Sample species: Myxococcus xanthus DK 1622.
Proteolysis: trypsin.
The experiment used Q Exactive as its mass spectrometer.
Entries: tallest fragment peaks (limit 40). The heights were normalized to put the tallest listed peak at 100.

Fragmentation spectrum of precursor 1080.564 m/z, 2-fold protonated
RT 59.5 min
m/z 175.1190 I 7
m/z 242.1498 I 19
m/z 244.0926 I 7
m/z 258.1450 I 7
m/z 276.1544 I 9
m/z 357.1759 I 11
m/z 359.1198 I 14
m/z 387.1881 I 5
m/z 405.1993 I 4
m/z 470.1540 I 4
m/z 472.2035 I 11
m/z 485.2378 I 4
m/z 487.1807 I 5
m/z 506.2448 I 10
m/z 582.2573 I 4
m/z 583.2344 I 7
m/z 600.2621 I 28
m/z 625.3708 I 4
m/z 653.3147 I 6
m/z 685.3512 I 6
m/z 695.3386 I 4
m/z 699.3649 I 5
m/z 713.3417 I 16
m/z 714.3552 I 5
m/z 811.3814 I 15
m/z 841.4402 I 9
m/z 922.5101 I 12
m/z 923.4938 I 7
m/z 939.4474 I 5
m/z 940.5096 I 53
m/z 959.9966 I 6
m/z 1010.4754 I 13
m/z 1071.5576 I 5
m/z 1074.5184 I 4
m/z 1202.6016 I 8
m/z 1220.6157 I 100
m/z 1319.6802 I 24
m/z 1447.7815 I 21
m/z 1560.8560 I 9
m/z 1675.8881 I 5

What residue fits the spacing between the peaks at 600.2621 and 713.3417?
The interval measures 113.0796 and matches leucine or isoleucine (L/I), residue mass 113.0841.

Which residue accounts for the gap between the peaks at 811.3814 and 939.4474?
Peak-to-peak difference 128.0660; matches glutamine (Q), residue mass 128.0586.

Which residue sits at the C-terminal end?
Lysine, written K.

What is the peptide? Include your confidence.
- LQDQDIKVPLAQGTFTEEK	99%

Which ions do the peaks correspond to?
276.1544	y2
405.1993	y3
506.2448	y4
653.3147	y5
811.3814	y7
939.4474	y8
1010.4754	y9
1220.6157	y11
1319.6802	y12
1447.7815	y13
1560.8560	y14
1675.8881	y15
959.9966	y17^2+
242.1498	b2
357.1759	b3
485.2378	b4
600.2621	b5
713.3417	b6
841.4402	b7
940.5096	b8
258.1450	y2-H2O
387.1881	y3-H2O
1202.6016	y11-H2O
582.2573	b5-H2O
583.2344	b5-NH3
695.3386	b6-H2O
922.5101	b8-H2O
923.4938	b8-NH3
685.3512	a6
1071.5576	precursor-H2O^2+
244.0926	int(QD)
359.1198	int(DQD)
472.2035	int(DQDI)
487.1807	int(QDQD)

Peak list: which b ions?
b2, b3, b4, b5, b6, b7 and b8.

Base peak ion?
Peak m/z 1220.6157 -> y11: the last 11 residues (PLAQGTFTEEK), charge 1+.

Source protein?
Uncharacterized protein (MXAN_3953, Q1D5E0), residues 96 to 114.